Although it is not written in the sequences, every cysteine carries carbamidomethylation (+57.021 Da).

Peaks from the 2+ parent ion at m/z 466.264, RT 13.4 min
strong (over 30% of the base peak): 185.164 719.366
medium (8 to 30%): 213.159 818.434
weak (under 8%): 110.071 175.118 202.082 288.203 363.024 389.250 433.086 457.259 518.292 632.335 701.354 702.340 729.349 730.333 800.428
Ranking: {"LVSNETLR": "99%"}
Calculated mass: 930.5134 Da
Cleavages seen: 7 of 7
Measured neutral mass: 930.513 Da
Residues whose order the peaks leave open: none
Peak assignments: {"y1": 175.118, "a2": 185.164, "internal SN": 202.082, "b2": 213.159, "y2": 288.203, "y3": 389.250, "precursor-H2O++": 457.259, "y4": 518.292, "y5": 632.335, "y6-H2O": 701.354, "y6-NH3": 702.340, "y6": 719.366, "y7-H2O": 800.428, "y7": 818.434}

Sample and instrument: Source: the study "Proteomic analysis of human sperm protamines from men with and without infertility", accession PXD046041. This one is from Homo sapiens. Recorded for this sample: material: sperm; extract: acid-extracted protamines, gel bands of protamine 1 and 2. Cleaved with trypsin. MS/MS acquired on Orbitrap Fusion Lumos.